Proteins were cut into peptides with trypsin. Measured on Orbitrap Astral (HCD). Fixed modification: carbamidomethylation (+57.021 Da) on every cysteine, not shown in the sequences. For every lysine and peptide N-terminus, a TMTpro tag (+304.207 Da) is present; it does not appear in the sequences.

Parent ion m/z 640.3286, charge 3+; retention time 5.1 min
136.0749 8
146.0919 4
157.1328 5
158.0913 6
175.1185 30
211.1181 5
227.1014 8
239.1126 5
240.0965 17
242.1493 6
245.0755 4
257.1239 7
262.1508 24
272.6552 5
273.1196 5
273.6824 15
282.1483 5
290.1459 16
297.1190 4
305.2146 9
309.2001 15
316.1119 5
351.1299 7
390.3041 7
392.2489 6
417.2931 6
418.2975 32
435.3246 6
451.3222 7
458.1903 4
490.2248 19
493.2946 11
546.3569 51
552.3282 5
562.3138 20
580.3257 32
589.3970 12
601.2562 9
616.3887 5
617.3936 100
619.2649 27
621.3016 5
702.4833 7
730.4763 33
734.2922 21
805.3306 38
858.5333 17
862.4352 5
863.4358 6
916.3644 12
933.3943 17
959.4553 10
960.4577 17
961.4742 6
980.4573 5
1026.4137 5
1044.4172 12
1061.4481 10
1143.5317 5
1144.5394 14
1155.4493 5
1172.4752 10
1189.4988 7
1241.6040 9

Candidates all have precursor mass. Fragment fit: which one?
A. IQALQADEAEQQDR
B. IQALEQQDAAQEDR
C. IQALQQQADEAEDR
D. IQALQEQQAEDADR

Answer C: IQALQQQADEAEDR.

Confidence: 99%
Fragment ions: 617.3936 is b3 | 546.3569 is b2 | 805.3306 is y7 | 730.4763 is b4 | 418.2975 is b1 | 175.1185 is y1 | 619.2649 is y5 | 734.2922 is y6 | 490.2248 is y4 | 858.5333 is b5 | 933.3943 is y8 | 290.1459 is y2 | 1044.4172 is y9-NH3 | 916.3644 is y8-NH3 | 589.3970 is a3 | 1172.4752 is y10-NH3 | 1061.4481 is y9 | 305.2146 is cleaved tag | 601.2562 is y5-H2O | 702.4833 is a4 | 257.1239 is int(QQ) | 1189.4988 is y10 | 390.3041 is a1 | 158.0913 is y1-NH3 | 242.1493 is int(LQ) | 316.1119 is int(ADE) | 273.1196 is y2-NH3 | 458.1903 is y8-H2O++ | 245.0755 is int(DE)